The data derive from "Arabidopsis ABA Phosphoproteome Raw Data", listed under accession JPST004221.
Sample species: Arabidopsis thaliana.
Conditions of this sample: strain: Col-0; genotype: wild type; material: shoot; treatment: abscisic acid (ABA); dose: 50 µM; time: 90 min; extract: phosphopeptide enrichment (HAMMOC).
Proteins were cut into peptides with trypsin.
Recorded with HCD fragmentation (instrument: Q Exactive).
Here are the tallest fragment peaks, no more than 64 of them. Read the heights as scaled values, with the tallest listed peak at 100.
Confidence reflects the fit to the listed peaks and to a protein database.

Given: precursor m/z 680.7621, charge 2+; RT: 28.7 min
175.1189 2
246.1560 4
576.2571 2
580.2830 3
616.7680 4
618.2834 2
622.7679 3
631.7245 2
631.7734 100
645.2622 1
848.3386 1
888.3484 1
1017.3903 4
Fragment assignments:
m/z 175.1189: y1 +R
m/z 246.1560: y2 +A
m/z 618.2834: y5 +NEE
m/z 848.3386: y7 +DD
m/z 576.2571: y9 2+ +FR
m/z 645.2622: b5-H3PO4
m/z 888.3484: b7-H3PO4
m/z 1017.3903: b8-H3PO4
m/z 631.7734: precursor-H3PO4 2+
Candidate: [+42.0106]-S[+79.9663]FRDDNEEAR
P(correct): 99%
Molecular formula: C51H78N17O25P
Calculated mass: 1359.5092 Da
Share of listed intensity explained: 91%
Backbone bonds with an ion: 5 of 9
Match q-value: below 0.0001
Precursor neutral mass: 1359.510 Da
Residues whose order the peaks leave open: F2-R3, N6-E8